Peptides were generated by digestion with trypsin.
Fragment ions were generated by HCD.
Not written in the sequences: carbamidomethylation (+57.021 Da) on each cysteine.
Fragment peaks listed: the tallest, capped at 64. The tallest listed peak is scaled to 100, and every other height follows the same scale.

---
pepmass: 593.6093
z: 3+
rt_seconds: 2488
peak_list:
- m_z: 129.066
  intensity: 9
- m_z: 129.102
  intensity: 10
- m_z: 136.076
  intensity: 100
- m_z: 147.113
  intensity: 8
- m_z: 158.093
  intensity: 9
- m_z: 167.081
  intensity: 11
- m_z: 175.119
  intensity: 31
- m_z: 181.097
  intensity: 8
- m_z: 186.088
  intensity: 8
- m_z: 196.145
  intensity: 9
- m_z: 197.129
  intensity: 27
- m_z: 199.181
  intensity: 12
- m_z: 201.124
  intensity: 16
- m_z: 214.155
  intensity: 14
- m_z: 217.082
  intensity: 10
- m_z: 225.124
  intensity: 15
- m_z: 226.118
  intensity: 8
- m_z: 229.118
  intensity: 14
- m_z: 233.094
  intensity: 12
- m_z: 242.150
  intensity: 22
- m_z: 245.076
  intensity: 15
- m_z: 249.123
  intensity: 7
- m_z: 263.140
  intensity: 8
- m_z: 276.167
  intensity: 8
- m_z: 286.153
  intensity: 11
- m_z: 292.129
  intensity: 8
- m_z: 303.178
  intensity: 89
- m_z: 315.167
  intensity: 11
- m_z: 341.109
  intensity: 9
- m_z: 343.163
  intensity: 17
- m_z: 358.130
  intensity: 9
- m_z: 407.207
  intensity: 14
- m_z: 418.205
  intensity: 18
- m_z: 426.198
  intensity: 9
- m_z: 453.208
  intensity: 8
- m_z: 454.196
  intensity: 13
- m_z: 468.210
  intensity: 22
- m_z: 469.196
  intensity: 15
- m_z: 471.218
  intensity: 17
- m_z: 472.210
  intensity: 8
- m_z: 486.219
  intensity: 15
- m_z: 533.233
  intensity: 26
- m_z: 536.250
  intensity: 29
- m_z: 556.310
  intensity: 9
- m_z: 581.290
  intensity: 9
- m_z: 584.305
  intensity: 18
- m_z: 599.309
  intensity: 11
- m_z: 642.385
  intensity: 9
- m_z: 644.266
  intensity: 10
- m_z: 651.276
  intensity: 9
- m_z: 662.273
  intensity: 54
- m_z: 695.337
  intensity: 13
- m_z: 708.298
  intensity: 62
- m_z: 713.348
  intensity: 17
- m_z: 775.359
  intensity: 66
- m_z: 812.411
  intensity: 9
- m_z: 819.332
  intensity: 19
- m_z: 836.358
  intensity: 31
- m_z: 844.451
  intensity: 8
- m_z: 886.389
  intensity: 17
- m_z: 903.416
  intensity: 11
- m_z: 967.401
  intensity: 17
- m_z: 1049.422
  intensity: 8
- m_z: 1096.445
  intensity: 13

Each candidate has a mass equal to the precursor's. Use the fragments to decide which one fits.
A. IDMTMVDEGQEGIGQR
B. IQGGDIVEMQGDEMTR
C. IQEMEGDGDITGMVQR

The peptide is IQGGDIVEMQGDEMTR (B).

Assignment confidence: high, 99%
Ion assignments:
| m/z | ion |
|---|---|
| 158.093 | y1-NH3 |
| 175.119 | y1 |
| 214.155 | a2 |
| 225.124 | b2-NH3 |
| 242.150 | b2 |
| 276.167 | y2 |
| 343.163 | int GGDI |
| 407.207 | y3 |
| 453.208 | b5-H2O |
| 454.196 | b5-NH3 |
| 471.218 | b5 |
| 536.250 | y4 |
| 556.310 | a6 |
| 584.305 | b6 |
| 651.276 | y5 |
| 708.298 | y6 |
| 812.411 | b8 |
| 819.332 | y7-NH3 |
| 836.358 | y7 |
| 967.401 | y8 |
| 1096.445 | y9 |